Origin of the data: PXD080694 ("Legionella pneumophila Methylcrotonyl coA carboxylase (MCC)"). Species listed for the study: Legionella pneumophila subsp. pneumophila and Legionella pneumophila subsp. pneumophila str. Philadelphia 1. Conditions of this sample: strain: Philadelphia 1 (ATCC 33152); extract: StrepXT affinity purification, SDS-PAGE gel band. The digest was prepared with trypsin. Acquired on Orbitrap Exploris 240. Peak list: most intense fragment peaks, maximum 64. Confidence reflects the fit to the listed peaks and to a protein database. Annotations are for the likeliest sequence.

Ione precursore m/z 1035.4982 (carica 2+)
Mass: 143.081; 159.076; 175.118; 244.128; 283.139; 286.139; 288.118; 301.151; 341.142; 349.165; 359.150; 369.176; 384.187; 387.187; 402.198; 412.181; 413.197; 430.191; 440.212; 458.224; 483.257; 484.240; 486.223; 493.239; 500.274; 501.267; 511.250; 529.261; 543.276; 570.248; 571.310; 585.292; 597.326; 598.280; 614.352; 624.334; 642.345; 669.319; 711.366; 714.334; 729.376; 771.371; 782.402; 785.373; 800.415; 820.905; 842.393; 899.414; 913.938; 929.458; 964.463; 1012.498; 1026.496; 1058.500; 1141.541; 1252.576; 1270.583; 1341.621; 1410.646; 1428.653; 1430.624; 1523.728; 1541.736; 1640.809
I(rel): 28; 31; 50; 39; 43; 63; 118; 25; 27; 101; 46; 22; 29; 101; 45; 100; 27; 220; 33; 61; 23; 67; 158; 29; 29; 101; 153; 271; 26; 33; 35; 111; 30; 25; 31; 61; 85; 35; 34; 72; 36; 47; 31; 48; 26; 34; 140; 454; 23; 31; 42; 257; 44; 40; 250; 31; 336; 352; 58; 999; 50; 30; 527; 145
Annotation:
175.118: y1+
1640.809: y15+
820.905: y15++
913.938: y17++
964.463: y18++
143.081: b2+
244.128: b3+
301.151: b4+
430.191: b5+
543.276: b6+
283.139: b4-H2O+
412.181: b5-H2O+
402.198: a5+
1026.496: precursor-H2O++
Possible sequences:
  AATGEIISAEELGGAEVHC(cam)R (confidence 90%)
Precursor error: -1.4 ppm
Backbone bonds with an ion: 6 of 19
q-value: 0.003
Taxon: Legionella pneumophila